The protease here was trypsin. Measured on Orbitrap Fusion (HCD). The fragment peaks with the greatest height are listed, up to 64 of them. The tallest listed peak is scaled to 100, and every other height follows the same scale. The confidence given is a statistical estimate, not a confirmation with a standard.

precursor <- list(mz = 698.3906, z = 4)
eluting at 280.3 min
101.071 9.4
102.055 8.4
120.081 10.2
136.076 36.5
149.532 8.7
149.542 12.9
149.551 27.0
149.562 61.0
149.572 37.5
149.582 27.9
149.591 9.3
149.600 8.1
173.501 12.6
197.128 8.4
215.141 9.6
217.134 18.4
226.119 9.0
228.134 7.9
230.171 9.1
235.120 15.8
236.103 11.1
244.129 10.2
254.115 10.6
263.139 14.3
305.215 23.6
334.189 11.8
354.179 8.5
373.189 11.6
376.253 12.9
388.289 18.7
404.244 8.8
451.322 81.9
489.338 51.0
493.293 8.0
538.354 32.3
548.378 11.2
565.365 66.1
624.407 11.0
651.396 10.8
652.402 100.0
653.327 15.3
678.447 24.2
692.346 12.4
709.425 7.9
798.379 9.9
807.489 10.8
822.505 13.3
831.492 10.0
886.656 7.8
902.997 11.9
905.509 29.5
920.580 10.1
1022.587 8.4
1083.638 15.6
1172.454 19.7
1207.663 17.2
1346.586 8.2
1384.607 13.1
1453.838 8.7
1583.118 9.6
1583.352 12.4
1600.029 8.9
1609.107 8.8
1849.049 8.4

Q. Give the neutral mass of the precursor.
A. Using (m/z − 1.00728) × 4, the mass is 2789.533 Da.

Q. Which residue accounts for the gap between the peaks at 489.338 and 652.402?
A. The step is 163.064; tyrosine (Y) has residue mass 163.063 and matches it.

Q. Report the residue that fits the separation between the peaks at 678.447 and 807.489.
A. The distance between the peaks is 129.042, which fits the residue mass of glutamate (E), 129.043.

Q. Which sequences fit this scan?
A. [TMTpro]-ALYPSSVGQPFQGAYLEINK[TMTpro], probability 99%

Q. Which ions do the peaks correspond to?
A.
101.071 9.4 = imm(Q)
102.055 8.4 = imm(E)
120.081 10.2 = imm(F)
136.076 36.5 = imm(Y)
149.532 8.7 = unassigned
149.542 12.9 = unassigned
149.551 27.0 = unassigned
149.562 61.0 = unassigned
149.572 37.5 = unassigned
149.582 27.9 = unassigned
149.591 9.3 = unassigned
149.600 8.1 = unassigned
173.501 12.6 = unassigned
197.128 8.4 = unassigned
215.141 9.6 = unassigned
217.134 18.4 = unassigned
226.119 9.0 = int. QP
228.134 7.9 = int. IN
230.171 9.1 = unassigned
235.120 15.8 = unassigned
236.103 11.1 = unassigned
244.129 10.2 = int. SVG
254.115 10.6 = unassigned
263.139 14.3 = unassigned
305.215 23.6 = whole tag
334.189 11.8 = unassigned
354.179 8.5 = unassigned
373.189 11.6 = int. QPF
376.253 12.9 = b1
388.289 18.7 = unassigned
404.244 8.8 = unassigned
451.322 81.9 = y1
489.338 51.0 = b2
493.293 8.0 = unassigned
538.354 32.3 = unassigned
548.378 11.2 = unassigned
565.365 66.1 = y2
624.407 11.0 = a3
651.396 10.8 = unassigned
652.402 100.0 = b3
653.327 15.3 = unassigned
678.447 24.2 = y3
692.346 12.4 = unassigned
709.425 7.9 = unassigned
798.379 9.9 = unassigned
807.489 10.8 = y4
822.505 13.3 = unassigned
831.492 10.0 = unassigned
886.656 7.8 = unassigned
902.997 11.9 = unassigned
905.509 29.5 = b6-H2O
920.580 10.1 = y5
1022.587 8.4 = b7
1083.638 15.6 = y6
1172.454 19.7 = unassigned
1207.663 17.2 = b9
1346.586 8.2 = unassigned
1384.607 13.1 = unassigned
1453.838 8.7 = unassigned
1583.118 9.6 = unassigned
1583.352 12.4 = unassigned
1600.029 8.9 = unassigned
1609.107 8.8 = unassigned
1849.049 8.4 = unassigned

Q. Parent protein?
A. Unconventional myosin-Ib (Myo1b, P46735), residues 924 to 943.